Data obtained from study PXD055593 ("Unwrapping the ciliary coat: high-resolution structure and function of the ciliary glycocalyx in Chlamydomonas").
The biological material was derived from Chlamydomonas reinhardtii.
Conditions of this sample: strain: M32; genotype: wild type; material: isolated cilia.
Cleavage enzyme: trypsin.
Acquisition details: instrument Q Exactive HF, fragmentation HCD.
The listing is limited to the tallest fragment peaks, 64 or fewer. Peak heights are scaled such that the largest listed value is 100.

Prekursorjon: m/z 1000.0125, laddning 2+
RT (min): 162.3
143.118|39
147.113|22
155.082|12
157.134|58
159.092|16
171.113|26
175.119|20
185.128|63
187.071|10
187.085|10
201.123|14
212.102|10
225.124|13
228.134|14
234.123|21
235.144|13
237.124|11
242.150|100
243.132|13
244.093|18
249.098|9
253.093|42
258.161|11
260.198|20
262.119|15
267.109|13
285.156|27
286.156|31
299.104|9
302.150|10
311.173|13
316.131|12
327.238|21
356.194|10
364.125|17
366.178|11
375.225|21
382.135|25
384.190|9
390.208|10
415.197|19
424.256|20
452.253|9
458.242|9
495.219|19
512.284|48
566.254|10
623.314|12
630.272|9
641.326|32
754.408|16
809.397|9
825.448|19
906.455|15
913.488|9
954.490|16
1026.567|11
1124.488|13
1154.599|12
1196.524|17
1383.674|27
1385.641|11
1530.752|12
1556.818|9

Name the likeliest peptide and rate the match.
ALGLNFGGDSLEAIEHDLK
Estimated confidence: 0.99
Other contenders: nothing close

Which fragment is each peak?
y1+ at 147.11 | y2+ at 260.20 | y3+ at 375.23 | y4+ at 512.28 | y5+ at 641.33 | y6+ at 754.41 | y7+ at 825.45 | y8+ at 954.49 | y10+ at 1154.60 | y13+ at 1383.67 | y14+ at 1530.75 | b2+ at 185.13 | b3+ at 242.15 | y5-H2O+ at 623.31 | b5-NH3+ at 452.25 | a2+ at 157.13 | internal FGG at 262.12 | internal GLN at 285.16 | internal EHD-H2O at 364.13 | internal HDL at 366.18 | internal EHD at 382.14 | internal IEHD at 495.22

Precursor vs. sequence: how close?
Against the calculated m/z of 1000.0102, the error is +2.3 ppm.

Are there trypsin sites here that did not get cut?
No missed sites.

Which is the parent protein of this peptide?
Flagellar radial spoke protein 1 (RSP1, Q27YU0), residues 529 to 547.

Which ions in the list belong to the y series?
y1, y2, y3, y4, y5, y6, y7, y8, y10, y13 and y14.